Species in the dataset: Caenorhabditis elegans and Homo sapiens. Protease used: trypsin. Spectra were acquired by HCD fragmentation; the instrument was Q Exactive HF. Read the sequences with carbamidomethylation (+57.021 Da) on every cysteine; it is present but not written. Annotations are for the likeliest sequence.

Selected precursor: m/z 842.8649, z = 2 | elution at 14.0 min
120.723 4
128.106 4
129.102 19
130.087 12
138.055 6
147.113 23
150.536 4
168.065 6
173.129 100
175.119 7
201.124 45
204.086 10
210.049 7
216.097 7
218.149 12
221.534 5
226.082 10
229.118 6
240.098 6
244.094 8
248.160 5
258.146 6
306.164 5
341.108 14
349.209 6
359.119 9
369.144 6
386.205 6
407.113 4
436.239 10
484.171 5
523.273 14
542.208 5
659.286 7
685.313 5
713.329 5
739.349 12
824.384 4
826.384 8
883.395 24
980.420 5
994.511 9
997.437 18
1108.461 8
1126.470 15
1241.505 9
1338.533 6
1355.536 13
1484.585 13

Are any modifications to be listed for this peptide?
None.

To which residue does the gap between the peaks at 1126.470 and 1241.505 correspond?
The peaks are 115.035 apart, matching aspartate (D) with residue mass 115.027.

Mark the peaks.
147.113 (y1 +K), 248.160 (y2 +T), 349.209 (y3 +T), 436.239 (y4 +S), 523.273 (y5 +S), 739.349 (y7 +SE), 826.384 (y8 +S), 883.395 (y9 +G), 997.437 (y10 +N), 1126.470 (y11 +E), 1241.505 (y12 +D), 1355.536 (y13 +N), 1484.585 (y14 +E), 201.124 (b2 +TV), 129.102 (y1-H2O), 130.087 (y1-NH3), 980.420 (y10-NH3), 1108.461 (y11-H2O), 1338.533 (y13-NH3), 542.208 (b5-NH3), 173.129 (a2), 216.097 (internal EN-CO), 226.082 (internal EN-H2O), 229.118 (internal VE), 244.094 (internal EN), 341.108 (internal END-H2O), 359.119 (internal END)

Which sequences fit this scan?
- TVENDENGSSESSTTK (confidence 99%)

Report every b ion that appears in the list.
b2.

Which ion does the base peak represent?
The peak at m/z 173.129 is the ion a2, which here means the first 2 residues (TV), charge 1+, minus CO.

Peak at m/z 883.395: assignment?
m/z 883.395 is labelled y9, which refers to the last 9 residues (GSSESSTTK), charge 1+.